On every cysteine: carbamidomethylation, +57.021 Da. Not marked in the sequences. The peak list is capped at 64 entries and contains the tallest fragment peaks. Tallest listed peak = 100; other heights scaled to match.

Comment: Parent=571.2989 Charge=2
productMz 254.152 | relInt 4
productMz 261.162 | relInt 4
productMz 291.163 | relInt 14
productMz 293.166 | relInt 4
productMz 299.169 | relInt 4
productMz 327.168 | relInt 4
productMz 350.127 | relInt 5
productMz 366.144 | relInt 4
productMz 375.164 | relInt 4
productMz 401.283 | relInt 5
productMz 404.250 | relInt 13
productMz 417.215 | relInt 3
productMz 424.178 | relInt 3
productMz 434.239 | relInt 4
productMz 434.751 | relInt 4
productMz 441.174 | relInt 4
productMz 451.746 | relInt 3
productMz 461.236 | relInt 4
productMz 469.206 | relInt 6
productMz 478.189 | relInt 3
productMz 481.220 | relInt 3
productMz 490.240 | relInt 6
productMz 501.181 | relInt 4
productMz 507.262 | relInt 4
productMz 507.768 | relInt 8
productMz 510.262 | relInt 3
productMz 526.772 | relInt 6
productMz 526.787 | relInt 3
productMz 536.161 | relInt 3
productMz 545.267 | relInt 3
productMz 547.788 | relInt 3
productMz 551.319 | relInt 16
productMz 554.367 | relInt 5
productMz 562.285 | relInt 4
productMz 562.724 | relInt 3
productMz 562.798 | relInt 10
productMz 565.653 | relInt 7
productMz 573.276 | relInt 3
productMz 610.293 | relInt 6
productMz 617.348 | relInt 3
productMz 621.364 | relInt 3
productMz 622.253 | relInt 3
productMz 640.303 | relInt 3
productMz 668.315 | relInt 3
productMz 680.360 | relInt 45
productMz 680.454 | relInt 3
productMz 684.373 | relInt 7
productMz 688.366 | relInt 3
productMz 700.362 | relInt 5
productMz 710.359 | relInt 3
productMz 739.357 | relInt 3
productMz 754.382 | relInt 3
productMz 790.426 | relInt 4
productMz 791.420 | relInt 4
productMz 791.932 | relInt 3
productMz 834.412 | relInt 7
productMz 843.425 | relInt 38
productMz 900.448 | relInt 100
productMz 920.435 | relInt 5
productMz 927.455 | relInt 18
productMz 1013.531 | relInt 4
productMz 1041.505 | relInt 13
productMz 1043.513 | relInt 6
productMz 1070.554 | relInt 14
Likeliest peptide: AGLGYEFLSGK [firm]
Mass error: +1.5 ppm | Cleavages seen: 8 of 10 | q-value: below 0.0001 | Neutral mass: 1140.583 Da
Ion assignments: 291.163 (y3) | 404.250 (y4) | 551.319 (y5) | 680.360 (y6) | 843.425 (y7) | 900.448 (y8) | 1013.531 (y9) | 1070.554 (y10) | 299.169 (b4) | 526.772 (y10-H2O(2+)) | 261.162 (int(FL))

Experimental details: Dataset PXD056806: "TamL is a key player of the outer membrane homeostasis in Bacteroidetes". The sample under study is from Flavobacterium johnsoniae. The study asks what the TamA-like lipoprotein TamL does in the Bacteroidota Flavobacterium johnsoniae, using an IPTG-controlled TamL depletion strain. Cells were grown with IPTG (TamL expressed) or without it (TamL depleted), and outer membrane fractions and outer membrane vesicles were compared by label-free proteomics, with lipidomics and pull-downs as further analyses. Sample details: medium: CYE medium. For digestion, trypsin was used. Instrument | timsTOF Pro.